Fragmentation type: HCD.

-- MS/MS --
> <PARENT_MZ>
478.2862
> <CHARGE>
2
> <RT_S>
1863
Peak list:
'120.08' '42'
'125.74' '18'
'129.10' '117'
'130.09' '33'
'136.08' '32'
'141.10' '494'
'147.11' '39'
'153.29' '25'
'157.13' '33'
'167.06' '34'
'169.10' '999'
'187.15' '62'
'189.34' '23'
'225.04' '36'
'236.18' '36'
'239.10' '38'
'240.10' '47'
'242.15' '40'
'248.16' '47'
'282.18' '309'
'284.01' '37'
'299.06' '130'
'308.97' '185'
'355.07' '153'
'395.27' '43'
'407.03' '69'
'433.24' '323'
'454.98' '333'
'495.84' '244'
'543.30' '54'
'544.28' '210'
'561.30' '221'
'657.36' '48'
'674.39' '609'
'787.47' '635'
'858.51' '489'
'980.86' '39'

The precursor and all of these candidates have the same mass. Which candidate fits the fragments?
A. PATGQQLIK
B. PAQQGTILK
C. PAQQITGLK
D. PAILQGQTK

Candidate D, PAILQGQTK. Matched b and y ions: 4 for A, 4 for B, 4 for C and 10 for D.

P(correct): 0.99
Interpreted peaks:
y1-18	129.10
y1-17	130.09
a2	141.10
y1	147.11
b2	169.10
internal-LQ	242.15
y2	248.16
b3	282.18
b4	395.27
y4	433.24
y5-18	543.30
y5-17	544.28
y5	561.30
y6-17	657.36
y6	674.39
y7	787.47
y8	858.51